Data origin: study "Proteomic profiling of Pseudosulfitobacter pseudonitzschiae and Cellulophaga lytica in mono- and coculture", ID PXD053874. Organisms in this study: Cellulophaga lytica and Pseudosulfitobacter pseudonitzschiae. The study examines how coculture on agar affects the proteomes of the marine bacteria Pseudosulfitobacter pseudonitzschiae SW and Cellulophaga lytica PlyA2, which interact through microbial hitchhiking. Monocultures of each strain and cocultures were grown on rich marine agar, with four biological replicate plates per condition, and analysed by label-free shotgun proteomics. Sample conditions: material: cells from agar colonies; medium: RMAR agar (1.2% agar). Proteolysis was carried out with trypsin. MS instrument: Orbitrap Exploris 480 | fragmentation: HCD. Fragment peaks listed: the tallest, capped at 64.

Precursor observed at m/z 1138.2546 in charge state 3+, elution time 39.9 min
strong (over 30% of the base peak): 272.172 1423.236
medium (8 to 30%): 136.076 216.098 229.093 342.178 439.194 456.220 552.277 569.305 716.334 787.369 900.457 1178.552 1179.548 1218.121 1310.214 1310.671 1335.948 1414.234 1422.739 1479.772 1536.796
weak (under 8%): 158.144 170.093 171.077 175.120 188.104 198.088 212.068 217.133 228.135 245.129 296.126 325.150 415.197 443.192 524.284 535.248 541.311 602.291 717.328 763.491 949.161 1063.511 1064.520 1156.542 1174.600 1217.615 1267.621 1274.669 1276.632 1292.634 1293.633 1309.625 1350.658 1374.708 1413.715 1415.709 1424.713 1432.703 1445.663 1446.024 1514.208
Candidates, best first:
  NNLNLPEALSENEYLEHLQELADKNKVFK, 90%
Chemical formula: C151H238N40O50
Calculated mass: 3411.7310 Da
Protein: Glycine dehydrogenase (decarboxylating) (gcvP, F0RED0)
Observed mass: 3411.742 Da
What each peak is:
imm. Y: 136.076
b2-NH3: 212.068
b2: 229.093
b3-NH3: 325.150
b3: 342.178
b4-NH3: 439.194
b4: 456.220
a5: 541.311
b5-NH3: 552.277
b5: 569.305
y6: 763.491
y20++: 1217.615
y24-H2O++: 1413.715
y24++: 1422.739